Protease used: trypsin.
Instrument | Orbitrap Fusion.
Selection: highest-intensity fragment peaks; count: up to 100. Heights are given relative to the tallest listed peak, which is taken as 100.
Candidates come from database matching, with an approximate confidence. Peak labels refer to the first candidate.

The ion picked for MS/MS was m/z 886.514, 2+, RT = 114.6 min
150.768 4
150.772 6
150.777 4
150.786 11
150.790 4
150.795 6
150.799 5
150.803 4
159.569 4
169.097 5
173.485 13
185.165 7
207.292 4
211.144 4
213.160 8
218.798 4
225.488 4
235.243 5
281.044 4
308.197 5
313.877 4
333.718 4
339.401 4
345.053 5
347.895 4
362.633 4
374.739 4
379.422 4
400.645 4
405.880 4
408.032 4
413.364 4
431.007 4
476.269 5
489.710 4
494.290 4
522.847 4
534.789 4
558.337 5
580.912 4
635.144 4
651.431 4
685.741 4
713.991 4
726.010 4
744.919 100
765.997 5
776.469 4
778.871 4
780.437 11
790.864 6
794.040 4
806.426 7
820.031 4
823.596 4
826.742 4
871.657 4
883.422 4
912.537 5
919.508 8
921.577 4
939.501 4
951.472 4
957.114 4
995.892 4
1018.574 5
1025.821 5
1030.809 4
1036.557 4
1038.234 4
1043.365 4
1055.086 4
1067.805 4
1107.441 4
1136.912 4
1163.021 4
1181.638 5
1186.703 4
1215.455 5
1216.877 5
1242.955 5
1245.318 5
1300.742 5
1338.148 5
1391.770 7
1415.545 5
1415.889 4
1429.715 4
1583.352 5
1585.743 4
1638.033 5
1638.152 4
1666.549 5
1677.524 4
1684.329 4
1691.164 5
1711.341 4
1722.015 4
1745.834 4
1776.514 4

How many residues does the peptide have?
16 residues in total.

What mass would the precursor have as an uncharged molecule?
(m/z − 1.00728) × 2 = 1771.013 Da.

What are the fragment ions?
476.269 -> y4, 806.426 -> y7, 919.508 -> y8, 1018.574 -> y9, 1181.638 -> y10, 1391.770 -> y12, 744.919 -> y13++, 780.437 -> y14++, 213.160 -> b2, 185.165 -> a2, 308.197 -> internal-PPL

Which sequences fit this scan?
LVAPPLYVLTTQTLDK (0.99)